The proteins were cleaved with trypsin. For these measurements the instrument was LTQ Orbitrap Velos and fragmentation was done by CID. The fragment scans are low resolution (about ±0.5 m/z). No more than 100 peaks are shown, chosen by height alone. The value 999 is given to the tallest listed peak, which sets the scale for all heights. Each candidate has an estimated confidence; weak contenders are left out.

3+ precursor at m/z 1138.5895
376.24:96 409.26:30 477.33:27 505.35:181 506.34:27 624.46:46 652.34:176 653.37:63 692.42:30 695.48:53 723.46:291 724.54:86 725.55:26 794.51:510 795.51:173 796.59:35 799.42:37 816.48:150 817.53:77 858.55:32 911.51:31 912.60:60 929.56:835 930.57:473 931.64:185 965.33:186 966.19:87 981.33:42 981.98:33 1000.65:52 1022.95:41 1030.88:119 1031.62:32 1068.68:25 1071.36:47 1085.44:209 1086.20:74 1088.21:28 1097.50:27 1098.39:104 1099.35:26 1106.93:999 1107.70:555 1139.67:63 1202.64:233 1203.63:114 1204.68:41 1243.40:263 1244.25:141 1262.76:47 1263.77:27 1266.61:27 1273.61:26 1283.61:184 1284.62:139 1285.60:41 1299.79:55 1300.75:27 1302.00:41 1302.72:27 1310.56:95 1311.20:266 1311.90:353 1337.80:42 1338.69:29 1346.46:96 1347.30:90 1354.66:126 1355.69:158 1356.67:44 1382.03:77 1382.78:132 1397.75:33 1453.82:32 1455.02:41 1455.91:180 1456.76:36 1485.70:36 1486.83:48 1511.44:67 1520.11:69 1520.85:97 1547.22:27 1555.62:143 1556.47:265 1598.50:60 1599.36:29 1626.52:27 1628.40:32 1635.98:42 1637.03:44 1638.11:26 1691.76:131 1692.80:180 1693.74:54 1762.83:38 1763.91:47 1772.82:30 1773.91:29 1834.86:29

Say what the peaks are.
1106.93 → y20++
929.56 → y8+
794.51 → b5+
930.57 → y8+ iso1
723.46 → b4+
1243.40 → b21++
1202.64 → b9+
965.33 → y17++
505.35 → b2+
652.34 → b3+
795.51 → b5+ iso1
816.48 → y7+
1354.66 → y12+
1030.88 → b17++
1203.63 → b9+ iso1
1346.46 → y25++
376.24 → b1+
1310.56 → y24++
724.54 → b4+ iso1
817.53 → y7+ iso1
653.37 → b3+ iso1
912.60 → y8-NH3+
1299.79 → b22++
695.48 → a4+
624.46 → a3+
799.42 → y7-NH3+
858.55 → y15++
1453.82 → y13+
911.51 → y8-H2O+
477.33 → a2+
506.34 → b2+ iso1

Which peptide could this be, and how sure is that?
[iTRAQ8plex]-AEFAAPPVDAPDRGYVVPNVDLPPLC[Carbamidomethyl]SSR [confident, 99%]